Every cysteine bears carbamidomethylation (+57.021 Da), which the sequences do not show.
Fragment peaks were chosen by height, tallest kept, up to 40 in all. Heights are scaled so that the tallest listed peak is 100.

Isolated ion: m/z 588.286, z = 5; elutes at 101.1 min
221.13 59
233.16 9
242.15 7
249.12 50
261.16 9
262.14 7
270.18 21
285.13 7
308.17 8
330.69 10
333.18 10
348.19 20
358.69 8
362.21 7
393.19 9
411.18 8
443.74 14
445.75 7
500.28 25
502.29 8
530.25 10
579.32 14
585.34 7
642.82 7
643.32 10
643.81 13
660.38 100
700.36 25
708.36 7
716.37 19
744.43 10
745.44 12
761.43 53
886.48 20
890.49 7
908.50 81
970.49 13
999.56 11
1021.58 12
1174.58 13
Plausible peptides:
* LCHSFQAFHSSYSDTGLLGIHFVADK, probability 90%
Chemical formula: C133H193N35O39S
Monoisotopic mass: 2936.3916 Da
Intensity explained: 19%
Cleavages seen: 8 of 25
Fragment assignments:
262.14 → y2
333.18 → y3
579.32 → y5
716.37 → y6
358.69 → y6^2
886.48 → y8
443.74 → y8^2
999.56 → y9
500.28 → y9^2
585.34 → y11^2
411.18 → b3

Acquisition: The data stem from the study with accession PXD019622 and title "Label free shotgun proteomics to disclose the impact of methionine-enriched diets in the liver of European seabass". Sample species: Dicentrarchus labrax. Experimental condition: material: liver; time: 85 days of feeding. The protease here was trypsin. Data were collected on Q Exactive.